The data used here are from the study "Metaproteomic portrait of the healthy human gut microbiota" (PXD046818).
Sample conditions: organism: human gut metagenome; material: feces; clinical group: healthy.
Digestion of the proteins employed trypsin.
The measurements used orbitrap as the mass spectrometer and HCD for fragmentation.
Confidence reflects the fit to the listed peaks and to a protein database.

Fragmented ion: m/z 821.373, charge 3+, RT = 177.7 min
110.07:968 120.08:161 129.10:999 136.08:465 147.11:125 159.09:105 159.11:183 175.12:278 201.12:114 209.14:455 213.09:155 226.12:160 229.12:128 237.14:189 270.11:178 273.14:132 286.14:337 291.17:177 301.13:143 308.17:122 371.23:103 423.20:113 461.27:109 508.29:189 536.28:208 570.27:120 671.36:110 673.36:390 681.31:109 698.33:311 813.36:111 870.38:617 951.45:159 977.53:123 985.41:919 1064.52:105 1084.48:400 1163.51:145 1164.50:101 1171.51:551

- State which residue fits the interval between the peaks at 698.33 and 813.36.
  A gap of 115.03 fits aspartate (D), residue mass 115.03.

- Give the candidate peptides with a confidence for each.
  1) IDGLHYFSDDKSVDGDQTYMR, 99%

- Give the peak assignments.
  175.12 = y1 +R; 570.27 = y4 +TYM; 698.33 = y5 +Q; 813.36 = y6 +D; 870.38 = y7 +G; 985.41 = y8 +D; 1084.48 = y9 +V; 1171.51 = y10 +S; 229.12 = b2 +ID; 286.14 = b3 +G; 536.28 = b5 +LH; 1163.51 = b10; 201.12 = a2; 508.29 = a5; 273.14 = int. HY-CO; 301.13 = int. HY; 308.17 = int. GLH; 423.20 = int. DGLH; 110.07 = imm(H); 120.08 = imm(F); 136.08 = imm(Y)

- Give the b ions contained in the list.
  b2, b3, b5 and b10.